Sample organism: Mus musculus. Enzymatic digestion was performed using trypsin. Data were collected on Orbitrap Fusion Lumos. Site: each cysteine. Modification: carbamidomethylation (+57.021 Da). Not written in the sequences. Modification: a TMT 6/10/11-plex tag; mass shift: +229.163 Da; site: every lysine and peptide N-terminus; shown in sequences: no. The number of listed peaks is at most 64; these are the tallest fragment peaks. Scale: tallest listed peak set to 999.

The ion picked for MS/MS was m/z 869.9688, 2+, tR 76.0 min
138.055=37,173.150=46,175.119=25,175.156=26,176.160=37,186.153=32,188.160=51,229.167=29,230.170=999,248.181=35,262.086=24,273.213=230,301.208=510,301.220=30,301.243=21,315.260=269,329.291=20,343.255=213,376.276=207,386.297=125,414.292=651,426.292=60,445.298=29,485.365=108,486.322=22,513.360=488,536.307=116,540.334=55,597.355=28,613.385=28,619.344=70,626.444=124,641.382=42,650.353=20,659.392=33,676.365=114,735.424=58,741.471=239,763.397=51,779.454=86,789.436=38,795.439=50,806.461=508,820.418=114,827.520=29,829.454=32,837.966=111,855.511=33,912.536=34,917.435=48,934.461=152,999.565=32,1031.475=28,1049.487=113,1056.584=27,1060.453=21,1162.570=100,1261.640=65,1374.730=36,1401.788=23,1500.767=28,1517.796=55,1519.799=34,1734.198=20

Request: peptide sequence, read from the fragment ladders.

Taking the precursor at m/z 869.9688 with its charge of 2+, we get a neutral mass of 1737.923 Da.

b ladder, read from the N-terminal end, beginning with a proton (1.007):
b1 301.208: +300.201 = A with the terminal +229.16
b2 414.292: +113.084 = L/I
b3 513.360: +99.068 = V
b4 626.444: +113.084 = L/I
b5 741.471: +115.027 = D
b6 855.511: +114.040 = N
b7 912.536: +57.025 = G
b8 999.565: +87.029 = S
b9 1056.584: +57.019 = G
Remaining mass between the last b ion and MH+ - H2O: 664.34 = a gap, not read here

Result: ALVLDNGSG{664.34}, incomplete where a mass is shown. I and L are not distinguished.

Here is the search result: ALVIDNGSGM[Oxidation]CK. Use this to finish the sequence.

M[Oxidation]C[Carbamidomethyl]K[TMT6plex] accounts for the 664.34 gap (calc. 664.324).
The whole peptide comes to 1737.916 Da, against 1737.923 measured.

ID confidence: 0.99
Fragment ions:
  230.170 cleaved tag
  273.213 a1+
  301.208 b1+
  376.276 y1+
  386.297 a2+
  414.292 b2+
  485.365 a3+
  513.360 b3+
  536.307 y2+
  619.344 y3-CH4SO+
  626.444 b4+
  676.365 y4-CH4SO+
  741.471 b5+
  763.397 y5-CH4SO+
  820.418 y6-CH4SO+
  827.520 a6+
  837.966 p-CH4SO++
  855.511 b6+
  912.536 b7+
  934.461 y7-CH4SO+
  999.565 b8+
  1049.487 y8-CH4SO+
  1056.584 b9+
  1162.570 y9-CH4SO+
  1261.640 y10-CH4SO+
  1374.730 y11-CH4SO+